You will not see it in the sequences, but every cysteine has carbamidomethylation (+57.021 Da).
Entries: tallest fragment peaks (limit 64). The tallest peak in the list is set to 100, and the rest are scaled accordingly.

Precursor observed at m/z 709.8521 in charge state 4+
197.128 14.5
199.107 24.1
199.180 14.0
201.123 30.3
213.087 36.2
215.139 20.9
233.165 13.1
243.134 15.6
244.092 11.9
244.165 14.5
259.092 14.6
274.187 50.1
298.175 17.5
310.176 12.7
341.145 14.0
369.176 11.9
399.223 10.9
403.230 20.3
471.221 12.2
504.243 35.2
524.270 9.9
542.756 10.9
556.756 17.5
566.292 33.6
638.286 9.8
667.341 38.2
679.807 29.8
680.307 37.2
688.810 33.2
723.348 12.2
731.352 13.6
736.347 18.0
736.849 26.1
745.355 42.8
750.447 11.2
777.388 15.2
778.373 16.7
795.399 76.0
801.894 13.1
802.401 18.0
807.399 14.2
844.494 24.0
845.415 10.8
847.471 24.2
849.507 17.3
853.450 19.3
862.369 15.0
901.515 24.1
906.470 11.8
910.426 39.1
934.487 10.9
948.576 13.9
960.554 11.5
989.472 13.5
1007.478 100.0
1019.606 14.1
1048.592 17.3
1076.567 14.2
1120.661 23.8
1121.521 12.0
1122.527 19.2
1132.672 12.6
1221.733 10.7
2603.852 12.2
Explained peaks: internal LT-18 at 197.128, internal PD at 213.087, internal LT at 215.139, internal EL at 243.134, internal DQ at 244.092, y2 at 274.187, internal PDQ at 341.145, y3 at 403.230, y8^2 at 504.243, b9^2 at 556.756, y4 at 566.292, b10^2 at 638.286, y5 at 667.341, b11-18^2 at 679.807, b11-18^2 iso1 at 680.307, b11^2 at 688.810, b12-18^2 at 736.347, b12-18^2 iso1 at 736.849, b12^2 at 745.355, y6-18 at 777.388, y6-17 at 778.373, y6 at 795.399, b13^2 at 801.894, b13^2 iso1 at 802.401, y7 at 910.426, y8-18 at 989.472, y8 at 1007.478, y9 at 1121.521
Top candidate: CKDDELTHLYTLILNPDQTYEVR, confident
PTMs: only the fixed ones; Chemical formula: C124H194N32O42S; Cleavages seen: 13 of 22; Neutral mass: 2835.379 Da; Order taken from the database: C1-L9, V22-R23

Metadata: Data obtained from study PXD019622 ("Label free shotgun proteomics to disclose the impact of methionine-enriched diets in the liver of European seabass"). Sample species: Dicentrarchus labrax. Conditions of this sample: material: liver; time: 85 days of feeding. Protease used: trypsin. Measurements were performed with Q Exactive as the instrument.